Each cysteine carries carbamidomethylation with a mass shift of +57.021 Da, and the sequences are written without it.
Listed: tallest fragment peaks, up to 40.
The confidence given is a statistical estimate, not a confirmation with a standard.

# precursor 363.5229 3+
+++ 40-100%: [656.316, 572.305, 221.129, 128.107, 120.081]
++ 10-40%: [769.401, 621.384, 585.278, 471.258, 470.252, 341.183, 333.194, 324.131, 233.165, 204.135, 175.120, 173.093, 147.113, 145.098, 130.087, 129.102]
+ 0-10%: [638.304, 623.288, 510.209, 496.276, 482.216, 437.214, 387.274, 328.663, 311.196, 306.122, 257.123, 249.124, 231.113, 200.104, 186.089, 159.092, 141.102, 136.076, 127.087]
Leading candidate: ATFIADHWK
Assignment confidence: 99%
Molecular formula: C52H73N13O13 | Calculated mass: 1087.5451 Da | Precursor error: +1.6 ppm | Bonds covered: 7 of 8 | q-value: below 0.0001 | Precursor neutral mass: 1087.547 Da | Residues the ladder does not order: A1-T2
Peak annotations: Imm-F = 120.081 | y5 = 656.316 | a2 = 145.098 | int. ADH = 324.131 | y1-H2O = 129.102 | y6 = 769.401 | y1 = 147.113 | y2 = 333.194 | b2 = 173.093 | y3 = 470.252 | y1-NH3 = 130.087 | y4 = 585.278 | int. ADHW = 510.209 | Imm-W = 159.092 | y5^2 = 328.663 | y5-H2O = 638.304 | int. IADH = 437.214

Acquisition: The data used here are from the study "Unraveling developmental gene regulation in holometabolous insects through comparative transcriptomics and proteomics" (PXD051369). Organism of origin: Bombyx mori. Sample details: material: whole animal; time: pupa, day 3 post-pupation; stage: pupa. The proteins had been digested by trypsin. MS2 spectra: HCD, acquired on Orbitrap Exploris 480.